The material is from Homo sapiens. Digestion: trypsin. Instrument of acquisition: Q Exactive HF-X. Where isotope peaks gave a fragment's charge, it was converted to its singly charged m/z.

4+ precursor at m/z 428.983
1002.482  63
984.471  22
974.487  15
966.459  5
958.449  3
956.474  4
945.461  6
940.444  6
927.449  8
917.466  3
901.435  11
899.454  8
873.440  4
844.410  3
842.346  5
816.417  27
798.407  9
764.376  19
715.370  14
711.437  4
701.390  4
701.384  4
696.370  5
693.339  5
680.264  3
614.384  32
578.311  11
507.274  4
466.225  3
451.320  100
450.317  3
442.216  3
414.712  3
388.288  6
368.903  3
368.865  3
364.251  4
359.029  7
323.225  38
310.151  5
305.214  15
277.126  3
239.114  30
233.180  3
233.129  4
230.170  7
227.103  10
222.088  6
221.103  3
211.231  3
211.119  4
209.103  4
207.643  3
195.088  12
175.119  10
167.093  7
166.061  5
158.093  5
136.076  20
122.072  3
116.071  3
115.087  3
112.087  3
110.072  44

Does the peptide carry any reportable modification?
Yes (a TMTpro tag on the N-terminus and a TMTpro tag on K10).

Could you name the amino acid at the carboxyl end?
The residue is lysine (K).

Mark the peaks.
451.320 → y1 +K[TMTpro]
614.384 → y2 +Y
711.437 → y3 +P
701.390 → b4
816.417 → b5 +D
945.461 → b6 +E
1002.482 → b7 +G
798.407 → b5-18
927.449 → b6-18
984.471 → b7-18
917.466 → a6
974.487 → a7
209.103 → int(HA)
110.072 → immonium H
136.076 → immonium Y
305.214 → cleaved tag

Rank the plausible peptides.
[TMTpro]-THASDEGPYK[TMTpro]
Match confidence: high

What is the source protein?
Titin (TTN, Q8WZ42), residues 2507 to 2516.

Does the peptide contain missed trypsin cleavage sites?
None were missed.

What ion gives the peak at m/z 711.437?
Ion: y3. m/z: 711.437. Corresponds to the last 3 residues (PYK), charge 1+.

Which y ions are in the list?
y1, y2 and y3.